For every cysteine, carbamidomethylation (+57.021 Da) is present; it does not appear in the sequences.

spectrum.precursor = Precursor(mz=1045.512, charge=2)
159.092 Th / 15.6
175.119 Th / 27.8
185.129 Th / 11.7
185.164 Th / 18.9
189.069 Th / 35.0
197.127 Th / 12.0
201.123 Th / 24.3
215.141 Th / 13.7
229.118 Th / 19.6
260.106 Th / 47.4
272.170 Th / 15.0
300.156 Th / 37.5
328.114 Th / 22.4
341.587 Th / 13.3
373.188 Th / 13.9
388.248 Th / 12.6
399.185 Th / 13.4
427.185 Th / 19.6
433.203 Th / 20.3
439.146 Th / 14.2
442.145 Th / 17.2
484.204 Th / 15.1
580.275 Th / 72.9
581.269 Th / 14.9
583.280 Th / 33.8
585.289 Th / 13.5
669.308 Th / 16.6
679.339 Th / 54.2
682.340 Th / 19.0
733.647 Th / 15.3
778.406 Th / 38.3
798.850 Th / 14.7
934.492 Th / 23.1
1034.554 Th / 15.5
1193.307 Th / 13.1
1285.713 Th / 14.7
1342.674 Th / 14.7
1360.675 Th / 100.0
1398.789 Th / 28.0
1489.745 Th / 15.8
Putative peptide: GMALN(deam)LEPDN(deam)VGVVVFGNDK
ID confidence: 0.95
PTMs: deamidation on N5 and deamidation on N10
Calculated monoisotopic mass: 2089.0038 Da
Intensity explained: 63%
Cleavages seen: 9 of 19
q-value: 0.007
Residues the ladder does not order: G1-M2, N5-E7, P8-V11, G12-V13, G17-K20
Explained peaks:
433.203 y4
580.275 y5
679.339 y6
778.406 y7
934.492 y9
1360.675 y13
189.069 b2
260.106 b3
373.188 b4
1342.674 y13-H2O
583.280 b6-H2O
185.129 AL internal
201.123 LN(deam)-CO internal
229.118 LN(deam) internal
300.156 ALN(deam) internal
328.114 PDN(deam) internal
427.185 PDN(deam)V internal
484.204 PDN(deam)VG internal

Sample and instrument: Cleavage enzyme: trypsin. The data come from Orbitrap Fusion Lumos.